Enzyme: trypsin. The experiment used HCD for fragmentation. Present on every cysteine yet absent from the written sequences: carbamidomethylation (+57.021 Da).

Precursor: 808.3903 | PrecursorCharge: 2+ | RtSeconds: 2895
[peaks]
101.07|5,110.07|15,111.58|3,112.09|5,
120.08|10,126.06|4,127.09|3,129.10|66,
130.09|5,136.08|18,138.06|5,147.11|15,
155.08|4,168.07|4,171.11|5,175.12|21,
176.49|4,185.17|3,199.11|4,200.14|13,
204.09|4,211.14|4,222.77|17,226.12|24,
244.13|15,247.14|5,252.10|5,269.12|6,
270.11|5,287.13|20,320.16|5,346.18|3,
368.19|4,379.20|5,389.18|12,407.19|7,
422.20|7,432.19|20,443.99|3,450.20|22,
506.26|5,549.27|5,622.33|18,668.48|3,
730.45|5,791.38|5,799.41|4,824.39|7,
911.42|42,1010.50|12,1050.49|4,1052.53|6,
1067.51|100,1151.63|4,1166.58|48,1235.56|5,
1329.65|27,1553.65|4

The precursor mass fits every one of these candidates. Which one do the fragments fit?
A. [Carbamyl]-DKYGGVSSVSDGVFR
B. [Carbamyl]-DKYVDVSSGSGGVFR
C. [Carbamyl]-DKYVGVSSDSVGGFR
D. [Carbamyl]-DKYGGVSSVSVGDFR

(C)
b and y ions matched in the spectrum: 6 for A, 8 for B, 11 for C and 6 for D.

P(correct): 99%
Peak assignments:
112.09  imm(R-NH3)
120.08  imm(F)
136.08  imm(Y)
175.12  y1+
226.12  GVS-H2O internal
244.13  GVS internal
269.12  b2-H2O+
270.11  b2-NH3+
287.13  b2+
320.16  YVG internal
422.20  a3+
432.19  b3-H2O+
450.20  b3+
549.27  b4+
622.33  y6+
824.39  y8+
911.42  y9+
1010.50  y10+
1050.49  y11-NH3+
1067.51  y11+
1166.58  y12+
1329.65  y13+